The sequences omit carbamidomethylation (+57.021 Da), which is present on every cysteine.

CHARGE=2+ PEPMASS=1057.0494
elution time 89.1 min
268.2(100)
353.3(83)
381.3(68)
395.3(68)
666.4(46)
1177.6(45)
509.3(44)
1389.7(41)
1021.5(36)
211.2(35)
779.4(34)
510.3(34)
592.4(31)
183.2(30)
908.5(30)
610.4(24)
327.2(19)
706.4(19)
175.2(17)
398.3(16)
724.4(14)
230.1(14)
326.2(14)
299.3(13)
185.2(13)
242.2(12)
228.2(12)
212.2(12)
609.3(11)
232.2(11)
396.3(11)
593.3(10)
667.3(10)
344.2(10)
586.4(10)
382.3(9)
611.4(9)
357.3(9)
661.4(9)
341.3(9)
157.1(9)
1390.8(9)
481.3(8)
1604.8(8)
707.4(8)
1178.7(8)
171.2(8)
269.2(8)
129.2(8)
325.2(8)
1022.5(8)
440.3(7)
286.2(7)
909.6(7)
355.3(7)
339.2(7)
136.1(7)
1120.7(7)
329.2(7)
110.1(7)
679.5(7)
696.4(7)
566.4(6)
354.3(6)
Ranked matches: {"[+26.0157]-LAGLQTNPDGVLELGVDYGR": "high, 90%"}
PTMs: an acetaldehyde adduct on the N-terminus | Intensity explained: 77% | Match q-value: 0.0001 | Observed mass: 2112.084 Da | Residues whose order the peaks leave open: L1-A2, P8-D9
Peak assignments:
268.2(100) b3
353.3(83) a4
381.3(68) b4
395.3(68) y3
666.4(46) y6
1177.6(45) y11
509.3(44) b5
1389.7(41) y13
1021.5(36) y9
211.2(35) b2
779.4(34) y7
510.3(34) y4
592.4(31) b6-H2O
183.2(30) a2
908.5(30) y8
610.4(24) b6
327.2(19) ?
706.4(19) b7-H2O
175.2(17) y1
398.3(16) ?
724.4(14) b7
230.1(14) ?
326.2(14) ?
299.3(13) ?
185.2(13) ?
242.2(12) ?
228.2(12) ?
212.2(12) ?
609.3(11) y5
232.2(11) y2
396.3(11) y3 M+1
593.3(10) ?
667.3(10) y6 M+1
344.2(10) ?
586.4(10) ?
382.3(9) b4 M+1
611.4(9) b6 M+1
357.3(9) ?
661.4(9) ?
341.3(9) ?
157.1(9) y1-H2O
1390.8(9) y13 M+1
481.3(8) a5
1604.8(8) y15
707.4(8) ?
1178.7(8) y11 M+1
171.2(8) ?
269.2(8) ?
129.2(8) ?
325.2(8) ?
1022.5(8) y9 M+1
440.3(7) ?
286.2(7) ?
909.6(7) y8 M+1
355.3(7) ?
339.2(7) ?
136.1(7) Imm-Y
1120.7(7) y10
329.2(7) ?
110.1(7) ?
679.5(7) ?
696.4(7) a7
566.4(6) ?
354.3(6) ?

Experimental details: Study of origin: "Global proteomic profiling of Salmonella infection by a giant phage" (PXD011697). Peptides were generated by digestion with trypsin. Acquisition was done on Orbitrap Fusion Lumos. Fragment tolerance: 0.5 m/z.